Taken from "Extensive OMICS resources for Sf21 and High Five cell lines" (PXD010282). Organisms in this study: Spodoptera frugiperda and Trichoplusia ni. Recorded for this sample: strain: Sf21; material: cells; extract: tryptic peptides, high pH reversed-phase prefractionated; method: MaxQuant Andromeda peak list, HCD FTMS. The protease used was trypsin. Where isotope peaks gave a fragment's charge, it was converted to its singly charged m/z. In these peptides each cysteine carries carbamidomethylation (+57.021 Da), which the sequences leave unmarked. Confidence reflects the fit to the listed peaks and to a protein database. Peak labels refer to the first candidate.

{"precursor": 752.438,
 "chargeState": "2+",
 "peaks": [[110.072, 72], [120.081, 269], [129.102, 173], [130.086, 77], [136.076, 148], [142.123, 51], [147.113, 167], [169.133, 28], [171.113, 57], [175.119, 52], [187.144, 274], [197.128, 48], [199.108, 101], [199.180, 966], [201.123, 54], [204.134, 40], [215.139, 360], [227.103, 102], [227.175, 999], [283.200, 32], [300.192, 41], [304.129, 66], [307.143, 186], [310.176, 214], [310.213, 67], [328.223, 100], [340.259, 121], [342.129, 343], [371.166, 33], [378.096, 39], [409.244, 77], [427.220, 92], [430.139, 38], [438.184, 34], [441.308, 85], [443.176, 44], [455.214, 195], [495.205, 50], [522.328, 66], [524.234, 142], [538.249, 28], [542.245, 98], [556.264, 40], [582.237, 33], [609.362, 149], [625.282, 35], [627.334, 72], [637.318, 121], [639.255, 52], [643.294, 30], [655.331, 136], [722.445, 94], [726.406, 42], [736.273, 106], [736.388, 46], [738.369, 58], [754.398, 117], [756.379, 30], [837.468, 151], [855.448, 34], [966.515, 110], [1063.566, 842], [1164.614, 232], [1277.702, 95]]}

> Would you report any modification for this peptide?
The answer is no.

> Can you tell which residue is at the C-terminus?
Lysine, symbol K.

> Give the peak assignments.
{"y1 +K": 147.113, "y2 +Y": 310.176, "y3 +V": 409.244, "y4 +L": 522.328, "y5 +S": 609.362, "y6 +I": 722.445, "y7 +D": 837.468, "y8 +E": 966.515, "y9 +P": 1063.566, "y10 +T": 1164.614, "y11 +I": 1277.702, "b2 +LL": 227.175, "b3 +I": 340.259, "b4 +T": 441.308, "y1-H2O": 129.102, "y1-NH3": 130.086, "a2": 199.180, "int. TP-CO": 171.113, "int. IT-CO": 187.144, "int. IT-H2O": 197.128, "int. TP": 199.108, "int. IS": 201.123, "int. IT": 215.139, "int. PE": 227.103, "int. SLV": 300.192, "int. LIT-H2O": 310.213, "int. LIT": 328.223, "int. PED": 342.129, "int. TPED": 443.176, "int. PEDI": 455.214, "int. PEDIS": 542.245, "int. PEDISL": 655.331, "Imm-Y": 136.076}

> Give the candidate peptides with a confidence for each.
LLITPEDISLVYK
Assignment confidence: 0.99

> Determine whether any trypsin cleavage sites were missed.
The peptide contains none.